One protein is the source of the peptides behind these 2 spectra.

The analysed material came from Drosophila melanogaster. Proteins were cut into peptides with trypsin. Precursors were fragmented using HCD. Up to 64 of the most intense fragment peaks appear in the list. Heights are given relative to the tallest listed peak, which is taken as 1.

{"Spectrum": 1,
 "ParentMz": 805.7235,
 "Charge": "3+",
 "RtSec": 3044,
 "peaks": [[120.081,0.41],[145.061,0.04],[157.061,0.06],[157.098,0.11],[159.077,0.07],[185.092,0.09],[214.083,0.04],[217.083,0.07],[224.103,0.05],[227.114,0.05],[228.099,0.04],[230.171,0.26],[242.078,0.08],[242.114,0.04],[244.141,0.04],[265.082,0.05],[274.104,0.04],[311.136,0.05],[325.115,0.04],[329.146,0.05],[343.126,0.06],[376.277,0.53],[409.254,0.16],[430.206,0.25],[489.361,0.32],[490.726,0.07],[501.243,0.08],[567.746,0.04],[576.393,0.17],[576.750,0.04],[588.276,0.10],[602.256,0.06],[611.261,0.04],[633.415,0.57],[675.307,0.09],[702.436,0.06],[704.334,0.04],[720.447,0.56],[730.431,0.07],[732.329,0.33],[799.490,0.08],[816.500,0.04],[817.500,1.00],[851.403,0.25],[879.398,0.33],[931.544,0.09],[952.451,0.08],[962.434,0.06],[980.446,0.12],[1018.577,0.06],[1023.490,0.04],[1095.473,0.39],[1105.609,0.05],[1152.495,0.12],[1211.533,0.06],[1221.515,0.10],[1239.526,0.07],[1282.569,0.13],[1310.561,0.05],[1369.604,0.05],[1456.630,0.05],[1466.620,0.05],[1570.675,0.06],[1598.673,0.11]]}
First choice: SRADASSGFTDGSASSNPSGSLK[TMT6plex]
Assignment confidence: very high, 99%
Marked peaks:
376.277,y1
489.361,y2
576.393,y3
633.415,y4
720.447,y5
817.500,y6
409.254,y6++
931.544,y7
1018.577,y8
1105.609,y9
244.141,b2
430.206,b4
501.243,b5
588.276,b6
675.307,b7
732.329,b8
879.398,b9
980.446,b10
490.726,b10++
1095.473,b11
1152.495,b12
576.750,b12++
1239.526,b13
1310.561,b14
1598.673,b17
702.436,y5-H2O
799.490,y6-H2O
227.114,b2-NH3
962.434,b10-H2O
567.746,b12-H2O++
1221.515,b13-H2O
611.261,b13-H2O++
1466.620,b16-H2O
704.334,a8
851.403,a9
952.451,a10
1211.533,a13
1282.569,a14
1570.675,a17
145.061,SG internal
157.098,PS-CO internal
159.077,AS internal
185.092,PS internal
217.083,TD internal
224.103,PSG-H2O internal
242.114,PSG internal
274.104,DAS internal
329.146,PSGS internal
120.081,immonium F
230.171,intact tag

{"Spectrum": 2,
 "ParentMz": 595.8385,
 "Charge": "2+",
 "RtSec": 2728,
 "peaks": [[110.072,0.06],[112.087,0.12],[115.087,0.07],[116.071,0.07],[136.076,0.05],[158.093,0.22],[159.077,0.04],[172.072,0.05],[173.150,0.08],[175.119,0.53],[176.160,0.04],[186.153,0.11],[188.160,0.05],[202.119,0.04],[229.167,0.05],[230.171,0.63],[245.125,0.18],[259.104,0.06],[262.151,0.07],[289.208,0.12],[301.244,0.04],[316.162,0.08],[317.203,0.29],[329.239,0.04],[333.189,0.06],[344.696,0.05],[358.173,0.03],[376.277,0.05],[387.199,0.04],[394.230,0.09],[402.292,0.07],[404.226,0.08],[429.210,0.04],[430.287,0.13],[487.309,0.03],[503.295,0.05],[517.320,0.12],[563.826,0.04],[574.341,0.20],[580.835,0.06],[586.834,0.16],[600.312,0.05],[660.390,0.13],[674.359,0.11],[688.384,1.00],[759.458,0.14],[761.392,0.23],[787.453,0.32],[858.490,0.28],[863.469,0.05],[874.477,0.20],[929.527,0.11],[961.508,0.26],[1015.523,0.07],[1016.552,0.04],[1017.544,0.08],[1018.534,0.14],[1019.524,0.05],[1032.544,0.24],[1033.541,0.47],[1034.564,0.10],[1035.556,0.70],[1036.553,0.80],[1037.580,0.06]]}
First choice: [TMT6plex]-SLSGNVAASR
Assignment confidence: very high, 99%
Marked peaks:
175.119,y1
262.151,y2
333.189,y3
404.226,y4
503.295,y5
674.359,y7
761.392,y8
874.477,y9
317.203,b1
430.287,b2
517.320,b3
574.341,b4
688.384,b5
787.453,b6
858.490,b7
929.527,b8
1016.552,b9
158.093,y1-NH3
245.125,y2-NH3
316.162,y3-NH3
387.199,y4-NH3
600.312,y6-NH3
289.208,a1
402.292,a2
660.390,a5
759.458,a6
586.834,p-H2O++
159.077,AS internal
172.072,GN internal
259.104,SGN internal
358.173,SGNV internal
112.087,immonium R-NH3
230.171,intact tag

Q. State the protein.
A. Viking, isoform A (vkg, Q9VMV5).